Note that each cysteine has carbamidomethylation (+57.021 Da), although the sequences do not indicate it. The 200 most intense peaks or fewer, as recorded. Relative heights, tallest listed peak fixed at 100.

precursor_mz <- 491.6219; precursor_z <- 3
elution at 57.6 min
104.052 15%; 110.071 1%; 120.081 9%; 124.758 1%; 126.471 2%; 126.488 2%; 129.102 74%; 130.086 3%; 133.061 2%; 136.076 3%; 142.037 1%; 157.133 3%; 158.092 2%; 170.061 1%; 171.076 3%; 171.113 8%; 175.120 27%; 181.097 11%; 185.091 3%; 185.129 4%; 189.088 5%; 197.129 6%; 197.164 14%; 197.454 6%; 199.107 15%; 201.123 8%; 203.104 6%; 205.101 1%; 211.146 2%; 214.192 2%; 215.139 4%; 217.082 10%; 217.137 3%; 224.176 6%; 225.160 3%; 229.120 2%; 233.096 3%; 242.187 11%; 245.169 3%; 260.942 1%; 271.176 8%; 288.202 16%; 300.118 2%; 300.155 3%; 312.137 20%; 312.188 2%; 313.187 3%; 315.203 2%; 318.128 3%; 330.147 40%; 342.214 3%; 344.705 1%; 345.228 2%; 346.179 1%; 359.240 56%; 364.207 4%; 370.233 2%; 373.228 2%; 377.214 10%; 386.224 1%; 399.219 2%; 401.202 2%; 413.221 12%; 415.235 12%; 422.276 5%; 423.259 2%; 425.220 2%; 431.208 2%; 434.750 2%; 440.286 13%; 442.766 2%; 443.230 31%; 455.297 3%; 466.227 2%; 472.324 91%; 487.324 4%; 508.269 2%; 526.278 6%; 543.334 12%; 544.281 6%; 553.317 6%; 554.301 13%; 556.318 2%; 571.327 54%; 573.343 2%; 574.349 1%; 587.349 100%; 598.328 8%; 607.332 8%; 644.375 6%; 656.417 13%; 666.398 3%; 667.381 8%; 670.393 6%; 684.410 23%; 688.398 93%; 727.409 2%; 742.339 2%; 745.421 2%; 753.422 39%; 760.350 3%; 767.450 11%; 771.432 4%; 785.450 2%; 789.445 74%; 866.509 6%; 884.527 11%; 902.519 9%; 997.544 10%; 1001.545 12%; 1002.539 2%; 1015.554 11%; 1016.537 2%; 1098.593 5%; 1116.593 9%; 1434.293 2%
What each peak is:
587.349	y5
688.398	y6
472.324	y4
789.445	y7
359.240	y3
571.327	b5
330.147	int PTM
443.230	int LPTM
175.120	y1
684.410	b6
312.137	int PTM-H2O
288.202	y2
199.107	int PT
104.052	imm. M
554.301	b5-NH3
440.286	b4
656.417	a6
543.334	a5
767.450	b7-H2O
884.527	y8-H2O
242.187	b2
1015.554	y9-H2O
181.097	int PT-H2O
217.082	int TD
667.381	b6-NH3
201.123	int DL-CO
271.176	y2-NH3
607.332	y11-H2O 2+
171.113	int PT-CO
553.317	b5-H2O
224.176	b2-H2O
544.281	int PTMLT
197.129	int LT-H2O
670.393	y6-H2O
203.104	int TT
422.276	b4-H2O
189.088	int TD-CO
185.129	int LA
215.139	int LT
771.432	y7-H2O
185.091	int TT-H2O
233.096	int TM
318.128	int TTD
666.398	b6-H2O
225.160	b2-NH3
157.133	int LA-CO
300.155	int DLA
455.297	y4-NH3
342.214	y3-NH3
300.118	int TTD-H2O
211.146	int LP
785.450	b7
214.192	a2
158.092	y1-NH3
229.120	int DL
423.259	b4-NH3
434.750	b8-H2O 2+
401.202	int TDLA
1016.537	y9-NH3
442.766	y8-H2O 2+
386.224	y7-H2O 2+
346.179	int TML
205.101	int TM-CO
344.705	y6 2+
First choice: KLPTMLTTDLALR, confident, 99%
Bonds covered: 10 of 12 | Source protein: Catalase-peroxidase (katG, A0A8S8ZXI8) | Protein positions: 344-356 | Measured neutral mass: 1471.844 Da | Order not shown by the fragments: K1-L2, P3-T4

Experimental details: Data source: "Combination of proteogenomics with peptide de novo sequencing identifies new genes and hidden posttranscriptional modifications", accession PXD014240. Taxonomy: Sordaria macrospora. Recorded for this sample: strain: R19027 (wild type); genotype: wild type; genome: PRJNA391581; material: mycelium; time: 7 days; medium: BMM liquid medium; method: trypsin digestion, pH 8. The sample was digested using trypsin.